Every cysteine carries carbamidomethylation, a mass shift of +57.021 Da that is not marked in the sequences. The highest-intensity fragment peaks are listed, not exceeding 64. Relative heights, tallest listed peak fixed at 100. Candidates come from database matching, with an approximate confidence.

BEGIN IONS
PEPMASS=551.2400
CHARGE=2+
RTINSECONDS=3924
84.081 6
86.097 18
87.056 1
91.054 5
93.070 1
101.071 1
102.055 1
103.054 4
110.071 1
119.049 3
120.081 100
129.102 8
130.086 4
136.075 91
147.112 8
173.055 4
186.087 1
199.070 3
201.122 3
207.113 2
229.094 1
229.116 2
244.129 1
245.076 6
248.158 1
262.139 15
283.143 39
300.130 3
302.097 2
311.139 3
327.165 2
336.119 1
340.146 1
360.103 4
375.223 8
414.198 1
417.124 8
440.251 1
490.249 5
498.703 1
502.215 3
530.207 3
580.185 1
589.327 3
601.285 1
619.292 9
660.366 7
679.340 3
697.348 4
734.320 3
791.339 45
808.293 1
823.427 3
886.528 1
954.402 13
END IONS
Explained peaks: 147.112 y1; 262.139 y2; 375.223 y3; 490.249 y4; 619.292 y5; 734.320 y6; 791.339 y7; 954.402 y8; 311.139 b2; 129.102 y1-H2O; 130.086 y1-NH3; 244.129 y2-H2O; 601.285 y5-H2O; 283.143 a2; 173.055 internal GD; 201.122 internal DL-CO; 229.116 internal DL; 245.076 internal DE; 302.097 internal GDE; 336.119 internal YGD; 360.103 internal DED; 417.124 internal GDED; 84.081 imm K-NH3; 86.097 imm L/I; 102.055 imm E; 120.081 imm F; 136.075 imm Y
Top hit: FYGDEDLDK
Chance of being right: 99%
Close rivals: none close
PTMs: none
Elemental formula: C49H68N10O19
Calculated monoisotopic mass: 1100.4662 Da
Bonds covered: 8 of 8
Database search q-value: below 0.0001
Measured neutral mass: 1100.465 Da
Residues the ladder does not order: none

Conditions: The sample is from Mytilus edulis. Conditions of this sample: material: digestive gland mitochondria; extract: phosphoprotein enrichment; treatment: hypoxia-reoxygenation (10 min anoxia, 15 min reoxygenation). Proteins were subjected to digestion with trypsin. Spectra were acquired on Q Exactive.